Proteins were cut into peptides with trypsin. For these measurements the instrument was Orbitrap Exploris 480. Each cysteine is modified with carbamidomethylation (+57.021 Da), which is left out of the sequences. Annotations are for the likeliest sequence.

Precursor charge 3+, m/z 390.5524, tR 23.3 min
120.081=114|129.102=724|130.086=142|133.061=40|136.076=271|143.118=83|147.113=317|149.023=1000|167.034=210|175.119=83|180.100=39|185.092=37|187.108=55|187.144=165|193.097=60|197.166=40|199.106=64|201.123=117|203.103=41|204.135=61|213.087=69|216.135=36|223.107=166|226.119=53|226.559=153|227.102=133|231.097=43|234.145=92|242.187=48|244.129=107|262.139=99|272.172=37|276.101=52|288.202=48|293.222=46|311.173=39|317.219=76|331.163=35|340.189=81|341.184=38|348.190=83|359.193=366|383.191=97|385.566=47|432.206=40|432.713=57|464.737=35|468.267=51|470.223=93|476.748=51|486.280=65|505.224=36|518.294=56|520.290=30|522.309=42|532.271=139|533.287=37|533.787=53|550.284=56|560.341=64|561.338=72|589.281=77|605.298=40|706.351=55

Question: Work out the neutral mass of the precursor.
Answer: 1168.635 Da, obtained as 3 × (m/z − 1.00728).

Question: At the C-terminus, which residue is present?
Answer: Lysine (K).

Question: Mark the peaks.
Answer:
- 129.10: y(1)-18
- 130.09: y(1)-17
- 147.11: y(1)
- 180.10: y(3)^2+
- 242.19: b(2)
- 244.13: y(2)-18
- 262.14: y(2)
- 341.18: y(3)-18
- 359.19: y(3)
- 464.74: y(8)^2+
- 470.22: y(4)-18
- 589.28: y(5)

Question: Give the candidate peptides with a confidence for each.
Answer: IKPEITEPDK (0.99)

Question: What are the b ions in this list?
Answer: b2.

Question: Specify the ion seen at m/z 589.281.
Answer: The signal at m/z 589.281 is annotated y(5): the last 5 residues (TEPDK), charge 1+.

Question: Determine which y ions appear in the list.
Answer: y1, y2, y3, y5 and y8.

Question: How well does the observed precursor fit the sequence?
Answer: The calculated m/z equals 390.5519; accordingly, the error equals +1.2 ppm.